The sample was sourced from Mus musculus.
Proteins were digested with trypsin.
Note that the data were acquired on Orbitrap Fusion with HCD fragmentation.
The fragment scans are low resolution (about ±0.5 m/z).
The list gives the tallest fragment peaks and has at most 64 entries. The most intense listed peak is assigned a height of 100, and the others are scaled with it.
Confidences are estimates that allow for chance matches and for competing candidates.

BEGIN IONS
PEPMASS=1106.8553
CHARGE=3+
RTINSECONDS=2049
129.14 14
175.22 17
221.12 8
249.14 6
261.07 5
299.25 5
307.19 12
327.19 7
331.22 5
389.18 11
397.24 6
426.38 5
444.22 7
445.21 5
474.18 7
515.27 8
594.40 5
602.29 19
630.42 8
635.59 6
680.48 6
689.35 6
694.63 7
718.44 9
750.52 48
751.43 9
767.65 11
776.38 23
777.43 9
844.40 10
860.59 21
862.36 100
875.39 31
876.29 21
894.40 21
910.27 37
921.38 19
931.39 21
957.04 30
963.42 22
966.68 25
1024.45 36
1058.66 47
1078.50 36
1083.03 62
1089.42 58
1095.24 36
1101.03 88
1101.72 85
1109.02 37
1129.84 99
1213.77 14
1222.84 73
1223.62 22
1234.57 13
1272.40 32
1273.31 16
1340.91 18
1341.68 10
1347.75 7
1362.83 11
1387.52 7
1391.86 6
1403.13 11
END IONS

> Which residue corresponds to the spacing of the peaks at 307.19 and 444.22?
Difference 137.03, in line with histidine (H) (residue mass 137.06).

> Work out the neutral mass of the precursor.
3317.544 Da, where the mass equals 3 times (m/z − 1.00728).

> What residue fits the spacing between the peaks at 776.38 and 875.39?
The separation is 99.01, consistent with valine (V) at residue mass 99.07.

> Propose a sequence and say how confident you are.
{"TFSDSTHVSVPNDIVGKGDKTSDLSSEAHCGK": "98%"}

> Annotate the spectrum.
y3 = 307.19 | y4 = 444.22 | y5 = 515.27 | y9 = 931.39 | y12 = 1234.57 | y13 = 1362.83 | y17^2+ = 860.59 | y18^2+ = 910.27 | y19^2+ = 966.68 | y22^2+ = 1129.84 | y24^2+ = 1222.84 | y26^2+ = 1340.91 | y26^3+ = 894.40 | y28^3+ = 957.04 | b2 = 249.14 | b7 = 776.38 | b8 = 875.39 | b13 = 1387.52 | b13^2+ = 694.63 | b18^2+ = 921.38 | b27^2+ = 1403.13 | y1-H2O = 129.14 | y24-H2O^2+ = 1213.77 | a2 = 221.12 | y20^2+ or y30^3+ = 1024.45 | y25^2+ or b12 = 1272.40 | p-H2O^3+ = 1101.03 | b7 13C = 777.43 | b8 13C = 876.29

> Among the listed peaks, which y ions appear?
y3, y4, y5, y9, y12, y13, y17, y18, y19, y22, y24, y26 and y28.

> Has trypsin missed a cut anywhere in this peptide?
Missed cleavage count: 2; located after K17 and K20.